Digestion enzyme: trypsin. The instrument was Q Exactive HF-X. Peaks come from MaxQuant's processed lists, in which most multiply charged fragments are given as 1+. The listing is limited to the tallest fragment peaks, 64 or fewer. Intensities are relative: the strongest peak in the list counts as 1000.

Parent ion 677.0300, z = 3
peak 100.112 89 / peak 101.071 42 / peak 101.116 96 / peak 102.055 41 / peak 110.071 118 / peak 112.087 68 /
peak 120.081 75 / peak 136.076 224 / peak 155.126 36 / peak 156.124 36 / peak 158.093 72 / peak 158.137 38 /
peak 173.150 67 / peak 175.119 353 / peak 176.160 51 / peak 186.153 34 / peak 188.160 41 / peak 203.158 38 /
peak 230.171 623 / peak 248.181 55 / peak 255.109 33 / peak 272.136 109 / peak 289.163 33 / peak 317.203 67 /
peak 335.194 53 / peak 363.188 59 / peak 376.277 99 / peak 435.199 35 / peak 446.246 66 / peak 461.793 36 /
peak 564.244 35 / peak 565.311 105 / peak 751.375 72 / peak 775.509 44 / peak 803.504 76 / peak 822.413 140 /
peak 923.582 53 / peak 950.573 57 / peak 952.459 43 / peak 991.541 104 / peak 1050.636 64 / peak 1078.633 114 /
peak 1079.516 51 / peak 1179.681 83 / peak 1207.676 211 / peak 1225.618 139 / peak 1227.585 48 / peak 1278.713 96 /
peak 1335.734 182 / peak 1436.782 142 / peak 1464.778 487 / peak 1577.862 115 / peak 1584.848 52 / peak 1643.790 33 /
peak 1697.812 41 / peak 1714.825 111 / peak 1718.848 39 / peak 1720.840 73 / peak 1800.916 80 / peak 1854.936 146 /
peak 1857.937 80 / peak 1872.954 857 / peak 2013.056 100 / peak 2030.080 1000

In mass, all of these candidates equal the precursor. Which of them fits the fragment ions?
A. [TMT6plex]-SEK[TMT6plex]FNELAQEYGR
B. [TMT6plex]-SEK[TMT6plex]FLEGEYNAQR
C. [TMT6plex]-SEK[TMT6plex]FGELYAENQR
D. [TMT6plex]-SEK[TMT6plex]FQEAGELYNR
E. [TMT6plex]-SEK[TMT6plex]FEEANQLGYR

The answer is D, [TMT6plex]-SEK[TMT6plex]FQEAGELYNR. Matched b and y ions by option: 7 for A, 7 for B, 7 for C, 16 for D and 7 for E.

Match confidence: 99%
Matched peaks:
m/z 101.071: imm Q
m/z 102.055: imm E
m/z 112.087: imm R-NH3
m/z 120.081: imm F
m/z 136.076: imm Y
m/z 158.093: y1-NH3
m/z 175.119: y1
m/z 230.171: intact tag
m/z 272.136: y2-NH3
m/z 289.163: y2
m/z 317.203: b1
m/z 435.199: y3-NH3
m/z 446.246: b2
m/z 565.311: y4
m/z 751.375: y6
m/z 775.509: a3
m/z 803.504: b3
m/z 822.413: y7
m/z 950.573: b4
m/z 1050.636: a5
m/z 1078.633: b5
m/z 1079.516: y9
m/z 1179.681: a6
m/z 1207.676: b6
m/z 1278.713: b7
m/z 1335.734: b8
m/z 1436.782: a9
m/z 1464.778: b9
m/z 1577.862: b10